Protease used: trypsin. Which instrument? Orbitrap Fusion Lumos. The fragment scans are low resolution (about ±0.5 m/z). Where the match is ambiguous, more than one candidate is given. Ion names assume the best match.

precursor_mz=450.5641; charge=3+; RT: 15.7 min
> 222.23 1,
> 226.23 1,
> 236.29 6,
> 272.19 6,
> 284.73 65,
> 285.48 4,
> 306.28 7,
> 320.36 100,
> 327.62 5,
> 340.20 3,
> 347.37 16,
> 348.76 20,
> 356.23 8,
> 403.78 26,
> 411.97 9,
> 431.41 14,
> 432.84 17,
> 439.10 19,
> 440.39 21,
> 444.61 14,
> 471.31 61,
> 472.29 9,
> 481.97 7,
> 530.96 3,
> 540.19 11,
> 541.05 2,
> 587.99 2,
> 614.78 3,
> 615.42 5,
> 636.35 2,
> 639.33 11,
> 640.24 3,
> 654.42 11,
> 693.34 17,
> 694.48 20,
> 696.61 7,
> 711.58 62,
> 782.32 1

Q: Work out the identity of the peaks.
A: 272.19: y2 | 284.73: b3(2+) | 320.36: b4(2+) | 327.62: y5(2+) | 347.37: y6-H2O(2+) | 348.76: b5(2+) | 356.23: y6(2+) | 431.41: y8-H2O(2+) | 439.10: y3 | 440.39: y8(2+) | 444.61: parent-H2O(3+) | 471.31: b2 | 472.29: b2+i | 530.96: b8-H2O(2+) | 540.19: y4 | 541.05: y4+i | 639.33: b4 | 640.24: b4+i | 654.42: y5 | 696.61: b5 | 711.58: y6 | 782.32: y7

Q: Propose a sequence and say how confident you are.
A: [TMT6plex]-IQPAGNTS[Phospho]PR
Probability: 0.95

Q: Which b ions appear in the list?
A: b2, b3, b4 and b5.

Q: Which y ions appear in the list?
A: y2, y3, y4, y5, y6, y7 and y8.

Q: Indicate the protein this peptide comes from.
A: Casein kinase I isoform epsilon (CSNK1E, P49674), residues 356 to 365.